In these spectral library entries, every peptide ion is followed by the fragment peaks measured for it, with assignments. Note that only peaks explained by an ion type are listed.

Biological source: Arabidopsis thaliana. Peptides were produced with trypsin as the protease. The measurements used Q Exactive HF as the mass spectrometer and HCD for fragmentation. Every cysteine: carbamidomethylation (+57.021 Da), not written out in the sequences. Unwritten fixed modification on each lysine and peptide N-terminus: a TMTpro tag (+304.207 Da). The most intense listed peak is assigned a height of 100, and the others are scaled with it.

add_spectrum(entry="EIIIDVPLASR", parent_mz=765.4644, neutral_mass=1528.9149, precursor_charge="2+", data=[(102.055,13,"imm E"),(158.092,9,"y1-NH3"),(175.119,28,"y1"),(282.180,8,"internal PLA"),(305.214,39,"intact tag"),(316.163,6,"y3-NH3"),(406.261,9,"a1"),(434.256,33,"b1"),(519.346,7,"a2"),(526.298,10,"y5-NH3"),(543.325,20,"y5"),(547.341,24,"b2"),(624.383,6,"y6-H2O"),(642.392,100,"y6"),(660.425,14,"b3"),(757.419,6,"y7"),(870.504,5,"y8"),(888.534,24,"b5"),(1096.672,8,"y10")])
Certainty: almost certain, 99%

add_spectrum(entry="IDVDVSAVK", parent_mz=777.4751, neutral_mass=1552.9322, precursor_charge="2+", data=[(305.214,45,"intact tag"),(330.129,3,"internal DVD"),(390.304,18,"a1"),(418.298,29,"b1"),(451.320,100,"y1"),(533.326,44,"b2"),(550.389,38,"y2"),(604.398,3,"a3"),(621.425,15,"y3"),(632.394,11,"b3"),(708.458,23,"y4"),(747.421,51,"b4"),(807.526,16,"y5"),(818.497,3,"a5"),(846.490,18,"b5"),(915.512,6,"b6-H2O"),(922.553,7,"y6"),(933.521,13,"b6"),(986.548,10,"b7-H2O"),(1004.558,13,"b7"),(1021.622,7,"y7"),(1103.627,15,"b8"),(1136.648,6,"y8")])
Certainty: almost certain, 99%

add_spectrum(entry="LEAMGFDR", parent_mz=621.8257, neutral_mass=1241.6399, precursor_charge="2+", data=[(102.056,7,"imm E"),(104.053,5,"imm M"),(112.087,13,"imm R-NH3"),(120.081,41,"imm F"),(157.109,6,"y1-H2O"),(158.093,25,"y1-NH3"),(175.119,100,"y1"),(273.119,6,"y2-NH3"),(305.214,67,"intact tag"),(390.304,31,"a1"),(418.298,62,"b1"),(547.344,10,"b2"),(618.377,9,"b3"),(696.313,14,"y6"),(749.407,7,"b4"),(806.445,5,"b5"),(1068.527,7,"b7")])
Certainty: almost certain, 98%

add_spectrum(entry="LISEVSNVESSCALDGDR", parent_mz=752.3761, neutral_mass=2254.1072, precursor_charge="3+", data=[(102.056,30,"imm E"),(158.093,7,"y1-NH3"),(169.097,9,"internal VS-H2O"),(175.119,49,"y1"),(183.113,5,"internal IS-H2O"),(186.124,9,"internal NV-CO"),(187.108,7,"internal VS"),(199.072,15,"internal SE-H2O"),(201.124,8,"internal IS"),(202.082,14,"internal SN"),(214.119,9,"internal NV"),(217.082,14,"internal SE"),(229.119,8,"internal EV"),(301.151,5,"internal VSN"),(305.214,19,"intact tag"),(347.168,62,"y3"),(390.304,8,"a1"),(418.298,47,"b1"),(462.194,16,"y4"),(531.383,44,"b2"),(575.280,13,"y5"),(600.404,17,"b3-H2O"),(618.415,27,"b3"),(646.315,15,"y6"),(719.462,8,"a4"),(729.448,14,"b4-H2O"),(747.457,100,"b4"),(806.347,12,"y7"),(846.526,33,"b5"),(893.375,21,"y8"),(915.546,17,"b6-H2O"),(933.559,13,"b6"),(980.410,44,"y9"),(1047.599,16,"b7"),(1091.442,11,"y10-H2O"),(1109.453,43,"y10")])
Certainty: almost certain, 99%